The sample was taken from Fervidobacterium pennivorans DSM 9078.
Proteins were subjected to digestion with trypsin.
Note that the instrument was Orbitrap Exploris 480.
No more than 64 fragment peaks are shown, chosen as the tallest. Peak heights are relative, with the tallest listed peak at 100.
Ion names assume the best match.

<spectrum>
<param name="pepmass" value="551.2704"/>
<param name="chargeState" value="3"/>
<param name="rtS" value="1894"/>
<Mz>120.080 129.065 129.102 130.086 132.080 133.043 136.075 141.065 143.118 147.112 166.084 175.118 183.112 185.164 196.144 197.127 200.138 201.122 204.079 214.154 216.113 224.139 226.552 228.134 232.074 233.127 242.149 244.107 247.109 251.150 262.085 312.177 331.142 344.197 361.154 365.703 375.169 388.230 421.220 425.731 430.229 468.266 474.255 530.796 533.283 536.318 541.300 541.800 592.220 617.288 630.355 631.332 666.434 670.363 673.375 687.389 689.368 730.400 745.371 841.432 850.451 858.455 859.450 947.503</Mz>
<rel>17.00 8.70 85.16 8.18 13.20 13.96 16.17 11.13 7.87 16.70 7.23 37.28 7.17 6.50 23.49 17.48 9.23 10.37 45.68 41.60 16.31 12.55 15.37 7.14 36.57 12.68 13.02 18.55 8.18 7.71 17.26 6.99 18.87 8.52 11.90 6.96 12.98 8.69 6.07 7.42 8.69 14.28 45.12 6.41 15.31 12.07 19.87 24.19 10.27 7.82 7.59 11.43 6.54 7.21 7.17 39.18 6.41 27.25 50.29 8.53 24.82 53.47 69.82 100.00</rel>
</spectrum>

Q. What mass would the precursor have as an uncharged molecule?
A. Neutral mass: 1650.789 Da; formula: (m/z − 1.00728) × 3.

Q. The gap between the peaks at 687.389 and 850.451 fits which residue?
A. Subtraction gives 163.062, which matches the residue mass of tyrosine (Y) (163.063).

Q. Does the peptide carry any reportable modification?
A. Yes. To be listed: carbamidomethylation on C1 and oxidation on M4.

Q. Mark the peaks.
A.
a1 133.043
imm. Y 136.075
y1 175.118
a2 204.079
b2 232.074
b3 331.142
y8(2+) 344.197
int. VM[Oxidation]N 361.154
int. M[Oxidation]NL 375.169
y4 388.230
y9(2+) 425.731
y10(2+) 474.255
y11(2+) 530.796
b5 592.220
y8-17 670.363
y8 687.389
y9 850.451
y10 947.503

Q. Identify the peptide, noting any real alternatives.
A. C[Carbamidomethyl]AVM[Oxidation]NLPYGGGKGGVR
Reliability: secure

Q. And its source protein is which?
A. Glutamate dehydrogenase (Ferpe_1357, H9UD41), residues 103 to 118.

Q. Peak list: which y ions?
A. y1, y4, y8, y9, y10 and y11.

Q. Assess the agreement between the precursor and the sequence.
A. Expected m/z 551.2730; deviation -4.6 ppm.